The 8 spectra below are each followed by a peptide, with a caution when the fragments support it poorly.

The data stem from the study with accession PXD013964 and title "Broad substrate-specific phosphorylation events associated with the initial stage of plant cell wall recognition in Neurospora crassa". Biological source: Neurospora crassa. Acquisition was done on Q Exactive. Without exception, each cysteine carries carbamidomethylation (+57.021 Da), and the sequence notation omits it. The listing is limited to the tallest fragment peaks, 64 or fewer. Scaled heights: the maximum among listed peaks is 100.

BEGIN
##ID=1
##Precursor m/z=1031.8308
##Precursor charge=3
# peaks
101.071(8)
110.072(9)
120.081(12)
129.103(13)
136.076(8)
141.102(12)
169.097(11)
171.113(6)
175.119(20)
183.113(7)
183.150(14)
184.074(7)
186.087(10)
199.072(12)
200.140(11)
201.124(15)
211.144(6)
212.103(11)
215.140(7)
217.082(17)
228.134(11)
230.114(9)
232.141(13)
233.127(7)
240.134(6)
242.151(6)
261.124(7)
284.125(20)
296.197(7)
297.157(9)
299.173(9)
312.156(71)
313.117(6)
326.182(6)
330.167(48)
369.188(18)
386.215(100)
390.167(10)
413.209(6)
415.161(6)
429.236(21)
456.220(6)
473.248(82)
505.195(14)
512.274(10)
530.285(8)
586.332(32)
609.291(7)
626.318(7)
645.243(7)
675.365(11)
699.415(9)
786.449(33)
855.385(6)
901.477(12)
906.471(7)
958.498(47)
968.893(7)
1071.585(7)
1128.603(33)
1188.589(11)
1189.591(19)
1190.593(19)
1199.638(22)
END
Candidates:
1. DTLVTNPYEDAS(ph)PIANLAGLGDSLLSPGGR (confidence 95%)
Chemical formula: C130H210N35O50P
Calculated mass: 3092.4703 Da
Intensity explained: 77%
Cleavages seen: 16 of 29
Observed mass: 3092.471 Da
Annotated peaks:
mz,ion
136.076,immonium Y
171.113,internal GL
175.119,y(1)
183.113,internal VT-H2O
183.150,internal PI-CO
186.087,internal AN
199.072,b(2)-H2O
200.140,internal NL-CO
201.124,internal VT
211.144,internal PI
212.103,internal NP
215.140,internal TL
217.082,b(2)
228.134,internal NL
232.141,y(2)
233.127,internal PY-CO
242.151,internal LAG
261.124,internal PY
299.173,internal IAN
312.156,b(3)-H2O
330.167,b(3)
369.188,y(4)-NH3
386.215,y(4)
390.167,internal PYE
429.236,b(4)
456.220,y(5)-NH3
473.248,y(5)
505.195,internal PYED
512.274,b(5)-H2O
530.285,b(5)
586.332,y(6)
626.318,b(6)-H2O
699.415,y(7)
786.449,y(8)
901.477,y(9)
958.498,y(10)
1071.585,y(11)
1128.603,y(12)
1199.638,y(13)

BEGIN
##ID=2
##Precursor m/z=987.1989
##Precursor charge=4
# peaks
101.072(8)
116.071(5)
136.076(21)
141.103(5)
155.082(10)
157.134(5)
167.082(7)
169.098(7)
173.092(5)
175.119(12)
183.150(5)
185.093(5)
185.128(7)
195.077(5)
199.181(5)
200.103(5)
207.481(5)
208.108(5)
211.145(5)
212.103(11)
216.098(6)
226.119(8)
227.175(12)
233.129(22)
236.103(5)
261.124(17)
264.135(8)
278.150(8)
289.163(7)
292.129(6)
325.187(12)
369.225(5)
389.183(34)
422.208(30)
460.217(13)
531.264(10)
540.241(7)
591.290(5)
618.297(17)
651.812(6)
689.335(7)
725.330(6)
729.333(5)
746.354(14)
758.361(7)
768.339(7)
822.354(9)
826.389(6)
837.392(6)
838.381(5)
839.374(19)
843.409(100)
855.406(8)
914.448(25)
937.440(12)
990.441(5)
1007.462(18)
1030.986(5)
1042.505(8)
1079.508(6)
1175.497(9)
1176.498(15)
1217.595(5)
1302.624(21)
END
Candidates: no confident match
Observed mass: 3944.766 Da

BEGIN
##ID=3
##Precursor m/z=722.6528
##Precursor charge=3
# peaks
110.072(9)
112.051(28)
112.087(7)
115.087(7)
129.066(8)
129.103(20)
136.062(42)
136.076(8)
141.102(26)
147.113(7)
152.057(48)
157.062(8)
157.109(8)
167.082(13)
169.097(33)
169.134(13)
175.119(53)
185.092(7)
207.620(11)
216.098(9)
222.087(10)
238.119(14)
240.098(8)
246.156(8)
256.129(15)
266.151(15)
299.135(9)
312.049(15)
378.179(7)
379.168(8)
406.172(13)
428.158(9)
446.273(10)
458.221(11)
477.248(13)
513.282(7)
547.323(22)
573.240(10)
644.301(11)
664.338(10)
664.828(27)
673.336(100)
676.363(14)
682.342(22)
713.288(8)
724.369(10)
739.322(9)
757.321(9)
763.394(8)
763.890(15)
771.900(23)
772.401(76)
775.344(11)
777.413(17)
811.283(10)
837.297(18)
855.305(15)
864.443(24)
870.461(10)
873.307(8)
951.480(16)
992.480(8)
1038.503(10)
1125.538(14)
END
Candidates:
1. RS(ph)MTDTTPASSSSTETSALR (confidence 50%)
2. RSMT(ph)DTTPASSSSTETSALR (confidence 35%)
3. RSMTDTT(ph)PASSSSTETSALR (confidence 10%)
4. RSMTDT(ph)TPASSSSTETSALR (confidence 5%)
Observed mass: 2164.937 Da
Annotated peaks (first sequence):
mz,ion
112.087,immonium R-NH3
157.109,y(1)-H2O
175.119,y(1)
238.119,internal PAS-H2O
256.129,internal PAS
428.158,b(7)-H2O^2+
446.273,y(4)
458.221,b(4)-H3PO4
547.323,y(5)
573.240,b(5)-H3PO4
676.363,y(6)
775.344,b(7)-H3PO4
777.413,y(7)
855.305,b(7)-H2O
864.443,y(8)
951.480,y(9)
1038.503,y(10)
1125.538,y(11)

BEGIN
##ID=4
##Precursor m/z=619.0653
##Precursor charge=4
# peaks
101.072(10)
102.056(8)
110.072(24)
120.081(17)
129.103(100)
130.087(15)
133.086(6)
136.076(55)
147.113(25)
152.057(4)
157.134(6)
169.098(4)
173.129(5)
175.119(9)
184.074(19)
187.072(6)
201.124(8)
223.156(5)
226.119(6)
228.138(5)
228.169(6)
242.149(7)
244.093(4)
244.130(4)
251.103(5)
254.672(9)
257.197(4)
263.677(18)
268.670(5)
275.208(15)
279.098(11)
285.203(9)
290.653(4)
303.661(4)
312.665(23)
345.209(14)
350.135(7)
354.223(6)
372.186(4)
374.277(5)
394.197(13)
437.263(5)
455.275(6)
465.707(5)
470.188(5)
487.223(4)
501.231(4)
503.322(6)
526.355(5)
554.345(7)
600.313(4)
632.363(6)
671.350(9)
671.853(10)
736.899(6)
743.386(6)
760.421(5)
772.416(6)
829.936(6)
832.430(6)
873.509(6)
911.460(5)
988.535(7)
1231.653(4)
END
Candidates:
1. RKS(ph)TVYDALQDKDIQEEVKK (confidence 75%)
2. RKST(ph)VYDALQDKDIQEEVKK (confidence 20%)
Observed mass: 2472.232 Da
Annotated peaks (first sequence):
mz,ion
101.072,immonium Q
102.056,immonium E
129.103,y(1)-H2O
130.087,y(1)-NH3
136.076,immonium Y
147.113,y(1)
228.138,b(4)-H3PO4^2+
257.197,y(2)-H2O
275.208,y(2)
285.203,b(2)
350.135,internal YDA
354.223,b(3)-H3PO4
372.186,b(9)^3+
374.277,y(3)
437.263,y(7)^2+
455.275,b(4)-H3PO4
465.707,b(7)^2+
487.223,internal QDKD
501.231,b(8)^2+
503.322,y(4)
554.345,b(5)-H3PO4
632.363,y(5)
671.350,y(11)-H2O^2+
671.853,y(11)-NH3^2+
736.899,y(12)^2+
760.421,y(6)
772.416,y(13)^2+
829.936,y(14)^2+
832.430,b(7)-H3PO4
873.509,y(7)
911.460,y(15)^2+
988.535,y(8)
1231.653,y(10)

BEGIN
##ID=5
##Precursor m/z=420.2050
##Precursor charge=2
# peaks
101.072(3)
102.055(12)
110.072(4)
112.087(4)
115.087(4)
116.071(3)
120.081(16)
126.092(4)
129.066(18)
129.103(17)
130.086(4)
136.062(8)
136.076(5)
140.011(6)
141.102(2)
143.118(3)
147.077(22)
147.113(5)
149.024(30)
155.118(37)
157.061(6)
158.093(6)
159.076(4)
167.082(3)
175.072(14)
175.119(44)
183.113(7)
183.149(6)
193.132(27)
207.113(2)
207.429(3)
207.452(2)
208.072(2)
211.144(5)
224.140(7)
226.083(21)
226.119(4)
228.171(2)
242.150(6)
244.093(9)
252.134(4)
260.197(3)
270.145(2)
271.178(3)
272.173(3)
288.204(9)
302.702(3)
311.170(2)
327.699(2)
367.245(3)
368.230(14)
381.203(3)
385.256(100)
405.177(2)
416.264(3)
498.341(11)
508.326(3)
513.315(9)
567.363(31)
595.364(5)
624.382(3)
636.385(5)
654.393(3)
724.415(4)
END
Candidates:
1. SSS(ph)IPLR (confidence 95%)
Chemical formula: C32H59N10O14P
Calculated mass: 838.3950 Da
Intensity explained: 47%
Cleavages seen: 5 of 6
Observed mass: 838.395 Da
Annotated peaks:
mz,ion
112.087,immonium R-NH3
147.077,a(2)
157.061,b(2)-H2O
158.093,y(1)-NH3
175.072,b(2)
175.119,y(1)
183.149,internal IP-CO
211.144,internal IP
244.093,b(3)-H3PO4
271.178,y(2)-NH3
288.204,y(2)
327.699,y(6)-H3PO4^2+
367.245,y(3)-H2O
368.230,y(3)-NH3
385.256,y(3)
498.341,y(4)
567.363,y(5)-H3PO4
654.393,y(6)-H3PO4

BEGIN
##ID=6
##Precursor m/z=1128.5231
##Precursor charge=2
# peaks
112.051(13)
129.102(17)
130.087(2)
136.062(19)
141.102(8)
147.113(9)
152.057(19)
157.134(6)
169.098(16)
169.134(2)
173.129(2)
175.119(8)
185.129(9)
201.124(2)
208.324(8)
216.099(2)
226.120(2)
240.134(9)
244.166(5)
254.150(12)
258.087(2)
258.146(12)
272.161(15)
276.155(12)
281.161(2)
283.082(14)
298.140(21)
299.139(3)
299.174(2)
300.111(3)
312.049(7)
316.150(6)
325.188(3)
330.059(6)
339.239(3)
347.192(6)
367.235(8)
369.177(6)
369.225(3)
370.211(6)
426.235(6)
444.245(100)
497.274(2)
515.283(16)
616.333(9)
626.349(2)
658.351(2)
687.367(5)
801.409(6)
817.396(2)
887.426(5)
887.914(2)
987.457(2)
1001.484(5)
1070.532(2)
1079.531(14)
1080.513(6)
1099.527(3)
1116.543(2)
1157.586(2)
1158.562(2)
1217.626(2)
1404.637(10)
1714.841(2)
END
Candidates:
1. ALSLAS(ph)TKGGSSDAENATAPAEK (confidence 80%)
2. ALSLAST(ph)KGGSSDAENATAPAEK (confidence 10%)
Observed mass: 2255.032 Da
Annotated peaks (first sequence):
mz,ion
129.102,y(1)-H2O
130.087,y(1)-NH3
141.102,internal AP-CO
147.113,y(1)
157.134,a(2)
169.098,internal AP
173.129,internal LS-CO
185.129,b(2)
201.124,internal LS
240.134,internal APA
244.166,a(3)
254.150,b(3)-H2O
258.146,y(2)-H2O
272.161,b(3)
276.155,y(2)
298.140,internal PAE
299.139,internal PAE M+1
347.192,y(3)
367.235,b(4)-H2O
369.177,internal APAE
426.235,y(4)-H2O
444.245,y(4)
497.274,y(5)-H2O
515.283,y(5)
616.333,y(6)
626.349,b(7)-H3PO4
687.367,y(7)
801.409,y(8)
817.396,y(17)^2+
887.426,y(19)-H3PO4^2+
887.914,y(19)-H3PO4^2+ M+1
1001.484,y(10)
1079.531,p-H3PO4^2+
1157.586,b(13)-H3PO4
1404.637,y(15)
1714.841,b(19)-H3PO4

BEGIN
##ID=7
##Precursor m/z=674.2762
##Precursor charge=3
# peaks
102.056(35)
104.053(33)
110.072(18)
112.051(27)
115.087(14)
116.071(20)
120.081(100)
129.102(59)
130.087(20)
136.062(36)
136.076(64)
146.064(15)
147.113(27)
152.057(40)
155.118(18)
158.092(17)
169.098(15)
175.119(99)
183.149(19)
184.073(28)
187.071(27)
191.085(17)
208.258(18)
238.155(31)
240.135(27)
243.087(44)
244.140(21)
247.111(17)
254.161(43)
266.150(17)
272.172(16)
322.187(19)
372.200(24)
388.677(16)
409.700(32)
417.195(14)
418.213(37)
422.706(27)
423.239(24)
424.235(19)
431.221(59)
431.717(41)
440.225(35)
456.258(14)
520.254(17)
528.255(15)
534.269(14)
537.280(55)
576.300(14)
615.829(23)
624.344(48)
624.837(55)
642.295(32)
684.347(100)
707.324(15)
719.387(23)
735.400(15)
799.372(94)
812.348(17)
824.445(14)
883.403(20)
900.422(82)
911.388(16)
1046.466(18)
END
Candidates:
1. SRQS(ph)SNT(ph)SLTDFNTFR (confidence 30%)
2. SRQS(ph)SNTS(ph)LTDFNTFR (confidence 25%)
3. SRQSS(ph)NTS(ph)LTDFNTFR (confidence 20%)
4. SRQSS(ph)NT(ph)SLTDFNTFR (confidence 20%)
Observed mass: 2019.807 Da
Annotated peaks (first sequence):
mz,ion
120.081,immonium F
158.092,y(1)-NH3
175.119,y(1)
244.140,b(2)
322.187,y(2)
372.200,b(3)
417.195,internal SLTD
423.239,y(3)
520.254,y(4)-NH3
528.255,b(5)-H3PO4
537.280,y(4)
642.295,b(6)-H3PO4
684.347,y(5)
799.372,y(6)
883.403,y(7)-NH3
900.422,y(7)

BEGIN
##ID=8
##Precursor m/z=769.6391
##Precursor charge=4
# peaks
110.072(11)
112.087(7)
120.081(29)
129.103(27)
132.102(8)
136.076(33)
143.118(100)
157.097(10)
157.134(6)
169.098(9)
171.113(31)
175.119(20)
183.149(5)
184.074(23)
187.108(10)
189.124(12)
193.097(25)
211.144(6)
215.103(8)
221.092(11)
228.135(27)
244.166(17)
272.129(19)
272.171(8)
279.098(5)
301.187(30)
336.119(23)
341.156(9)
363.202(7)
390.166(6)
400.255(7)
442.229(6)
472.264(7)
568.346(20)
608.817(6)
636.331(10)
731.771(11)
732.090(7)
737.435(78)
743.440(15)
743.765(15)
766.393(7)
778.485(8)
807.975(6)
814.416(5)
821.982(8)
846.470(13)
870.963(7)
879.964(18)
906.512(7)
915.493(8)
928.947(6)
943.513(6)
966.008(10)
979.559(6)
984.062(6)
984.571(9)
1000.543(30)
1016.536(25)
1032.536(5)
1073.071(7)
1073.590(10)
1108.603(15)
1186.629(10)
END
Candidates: no confident match
Observed mass: 3074.527 Da